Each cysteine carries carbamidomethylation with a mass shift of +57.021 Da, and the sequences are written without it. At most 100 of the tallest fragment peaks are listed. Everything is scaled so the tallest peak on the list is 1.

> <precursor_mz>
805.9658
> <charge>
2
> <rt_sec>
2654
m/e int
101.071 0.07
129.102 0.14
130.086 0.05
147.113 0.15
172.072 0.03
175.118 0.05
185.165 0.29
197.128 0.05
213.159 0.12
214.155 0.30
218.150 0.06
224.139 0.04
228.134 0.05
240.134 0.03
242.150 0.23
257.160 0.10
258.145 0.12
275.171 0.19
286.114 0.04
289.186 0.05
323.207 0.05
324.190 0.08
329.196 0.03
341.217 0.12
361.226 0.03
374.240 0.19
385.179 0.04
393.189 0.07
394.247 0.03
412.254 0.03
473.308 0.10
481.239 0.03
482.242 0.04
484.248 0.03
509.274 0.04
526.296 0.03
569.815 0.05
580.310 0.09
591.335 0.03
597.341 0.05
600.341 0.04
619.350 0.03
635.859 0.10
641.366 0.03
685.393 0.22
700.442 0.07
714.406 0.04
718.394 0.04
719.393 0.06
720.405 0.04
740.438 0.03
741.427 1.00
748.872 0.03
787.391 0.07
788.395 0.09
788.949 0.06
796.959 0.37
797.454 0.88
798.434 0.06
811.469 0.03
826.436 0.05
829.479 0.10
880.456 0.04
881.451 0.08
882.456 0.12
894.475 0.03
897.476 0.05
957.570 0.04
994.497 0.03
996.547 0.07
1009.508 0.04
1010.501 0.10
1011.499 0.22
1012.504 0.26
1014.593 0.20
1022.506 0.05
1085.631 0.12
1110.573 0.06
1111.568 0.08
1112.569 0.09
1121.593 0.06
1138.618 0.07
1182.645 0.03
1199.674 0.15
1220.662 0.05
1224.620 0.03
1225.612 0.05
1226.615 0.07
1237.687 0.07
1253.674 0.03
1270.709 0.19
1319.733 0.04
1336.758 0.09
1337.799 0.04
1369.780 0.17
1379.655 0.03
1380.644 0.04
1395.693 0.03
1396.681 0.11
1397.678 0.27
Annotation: 101.07 -> a_1 | 129.10 -> y_1-18 | 130.09 -> y_1-17 | 147.11 -> y_1 | 185.17 -> internal IV-28 | 213.16 -> internal IV | 214.16 -> a_2 | 224.14 -> b_2-18 | 228.13 -> internal VQ | 242.15 -> b_2 | 257.16 -> y_2-18 | 258.15 -> y_2-17 | 275.17 -> y_2 | 323.21 -> b_3-18 | 324.19 -> b_3-17 | 341.22 -> b_3 | 374.24 -> y_3 | 394.25 -> b_4-18 | 412.25 -> b_4 | 473.31 -> y_4 | 509.27 -> b_5-17 | 526.30 -> b_5 | 569.82 -> b_12^2 | 580.31 -> b_6-17 | 591.34 -> y_12-18^2 | 597.34 -> b_6 | 600.34 -> y_12^2 | 619.35 -> b_13^2 | 635.86 -> y_13^2 | 685.39 -> y_14^2 | 700.44 -> y_7 | 796.96 -> precursor-18^2 | 797.45 -> precursor-17^2 | 811.47 -> y_8-18 | 829.48 -> y_8 | 894.48 -> b_9-17 | 957.57 -> y_9 | 1014.59 -> y_10 | 1085.63 -> y_11 | 1121.59 -> b_12-17 | 1138.62 -> b_12 | 1182.65 -> y_12-17 | 1199.67 -> y_12 | 1220.66 -> b_13-17 | 1237.69 -> b_13 | 1253.67 -> y_13-17 | 1270.71 -> y_13 | 1319.73 -> b_14-17 | 1336.76 -> b_14 | 1369.78 -> y_14
Interpretation: QIVANAGKEGAVVVQK (0.99)
Elemental formula: C70H123N21O22
Matched intensity: 59%
Bond coverage: 12 of 15
Measured neutral mass: 1609.917 Da

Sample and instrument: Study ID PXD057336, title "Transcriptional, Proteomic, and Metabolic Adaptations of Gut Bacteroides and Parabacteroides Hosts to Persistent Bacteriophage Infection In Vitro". Peptides were generated by digestion with trypsin. Mass spectrometer Orbitrap Exploris 480, fragmentation HCD.